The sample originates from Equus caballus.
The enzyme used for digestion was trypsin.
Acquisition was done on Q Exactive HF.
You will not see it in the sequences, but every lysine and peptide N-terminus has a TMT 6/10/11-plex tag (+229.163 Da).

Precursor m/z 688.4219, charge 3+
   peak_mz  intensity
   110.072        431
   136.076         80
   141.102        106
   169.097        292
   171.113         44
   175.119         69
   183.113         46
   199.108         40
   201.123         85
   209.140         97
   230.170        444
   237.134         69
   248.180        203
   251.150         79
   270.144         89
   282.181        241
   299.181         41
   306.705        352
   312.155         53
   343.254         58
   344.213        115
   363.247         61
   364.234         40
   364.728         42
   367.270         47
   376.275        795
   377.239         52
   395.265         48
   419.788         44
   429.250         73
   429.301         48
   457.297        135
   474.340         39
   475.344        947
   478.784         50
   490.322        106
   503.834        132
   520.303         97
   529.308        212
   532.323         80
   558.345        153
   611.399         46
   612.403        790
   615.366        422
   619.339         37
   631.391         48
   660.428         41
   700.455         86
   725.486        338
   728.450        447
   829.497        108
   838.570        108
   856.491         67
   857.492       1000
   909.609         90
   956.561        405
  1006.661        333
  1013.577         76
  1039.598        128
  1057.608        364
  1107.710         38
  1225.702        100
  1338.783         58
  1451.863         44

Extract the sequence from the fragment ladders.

The neutral mass of the precursor (m/z 688.4219, 3+) is 2062.244 Da.

y series, C-terminal residue first, counted from water plus a proton (19.018):
y1 376.275: +357.257 = K(+229.16)
y2 475.344: +99.069 = V
y3 612.403: +137.059 = H
y4 725.486: +113.083 = L/I
y5 838.570: +113.084 = L/I
y6 909.609: +71.039 = A
y7 1006.661: +97.052 = P
y8 1107.710: +101.049 = T
From: last y ion; to: whole peptide (MH+); difference: 955.54 = a gap of unknown composition

Reading from the N-terminal end, the b series starts at a proton (1.007):
b1 344.213: +343.206 = N with the terminal +229.16
b2 457.297: +113.084 = L/I
b3 558.345: +101.048 = T
b4 615.366: +57.021 = G
b5 728.450: +113.084 = L/I
b6 857.492: +129.042 = E
b7 956.561: +99.069 = V
b8 1057.608: +101.047 = T
b10 1225.702: +168.094 = a gap consistent with A + P
b11 1338.783: +113.081 = L/I
b12 1451.863: +113.080 = L/I
How far from the last b ion to MH+ minus water? 593.38 = a gap of unknown composition

So the match is NLTGLEVTPALLHVK, and its mass works out to 2062.256 Da. The ladders do not distinguish L from I.

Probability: 0.99
Labelled peaks: y1 +K at 376.275, y2 +V at 475.344, y3 +H at 612.403, y3(2+) at 306.705, y4 +L at 725.486, y4(2+) at 363.247, y5 +L at 838.570, y5(2+) at 419.788, y6 +A at 909.609, y7 +P at 1006.661, y7(2+) at 503.834, y8 +T at 1107.710, b1 +N at 344.213, b2 +L at 457.297, b3 +T at 558.345, b4 +G at 615.366, b5 +L at 728.450, b6 +E at 857.492, b7 +V at 956.561, b8 +T at 1057.608, b10 +PA at 1225.702, b11 +L at 1338.783, b12 +L at 1451.863, b8-18 at 1039.598, a2 at 429.301, a5 at 700.455, a6 at 829.497, PA-28 internal at 141.102, PA internal at 169.097, GL internal at 171.113, VT-18 internal at 183.113, TP internal at 199.108, VT internal at 201.123, HV-28 internal at 209.140, HV internal at 237.134, LH internal at 251.150, TPA internal at 270.144, PAL internal at 282.181, LLH internal at 364.234, PALL internal at 395.265, PALLH internal at 532.323, PALLHV internal at 631.391, imm H at 110.072, tag ion at 230.170